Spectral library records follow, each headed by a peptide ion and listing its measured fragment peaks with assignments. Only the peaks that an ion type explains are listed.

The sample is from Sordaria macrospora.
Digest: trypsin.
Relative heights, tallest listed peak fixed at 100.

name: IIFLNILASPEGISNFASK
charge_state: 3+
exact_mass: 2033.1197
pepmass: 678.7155
m/z, Intensität, Zuordnung
147.1121, 7, y(1)
199.1073, 10, internal PE-28
199.1803, 57, a(2)
227.1022, 24, internal PE
227.1752, 34, b(2)
228.1342, 9, internal LN
233.1646, 8, internal IF-28
234.1453, 19, y(2)
261.1595, 8, internal IF
284.1215, 5, internal PEG
305.1808, 8, y(3)
341.2184, 22, internal LNI
349.1512, 6, internal SNF
374.2397, 9, b(3)
375.2017, 27, y(7)-17^2+
488.2841, 12, internal IFLN
566.2886, 10, y(5)
601.3714, 30, b(5)
653.3268, 61, y(6)
697.4303, 12, b(6)-17
714.4465, 49, b(6)
823.4294, 76, y(8)
952.4678, 46, y(9)
1049.5376, 100, y(10)
1136.5518, 15, y(11)
1207.5807, 22, y(12)
P(correct): 99%

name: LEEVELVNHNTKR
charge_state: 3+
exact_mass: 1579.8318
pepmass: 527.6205
m/z, Intensität, Zuordnung
175.1195, 22, y(1)
201.1237, 24, internal EV-28
211.1079, 7, internal EV-18
215.1392, 100, a(2)
216.0984, 7, internal NT
229.1191, 19, internal EV
231.0983, 10, internal EE-28
243.1346, 67, b(2)
259.0934, 13, internal EE
340.1511, 16, internal EEV-18
342.2026, 6, internal VEL
358.1616, 19, internal EEV
372.1773, 14, b(3)
434.7421, 7, y(7)^2+
471.2464, 10, b(4)
518.3066, 23, y(4)
655.3646, 30, y(5)
734.3792, 22, y(12)^2+
752.3824, 9, y(6)-17
769.4085, 83, y(6)
851.4462, 8, y(7)-17
868.4769, 56, y(7)
981.5611, 42, y(8)
1110.6071, 50, y(9)
1209.6796, 26, y(10)
1320.7032, 27, y(11)-18
1338.7156, 46, y(11)
1449.7429, 14, y(12)-18
P(correct): 99%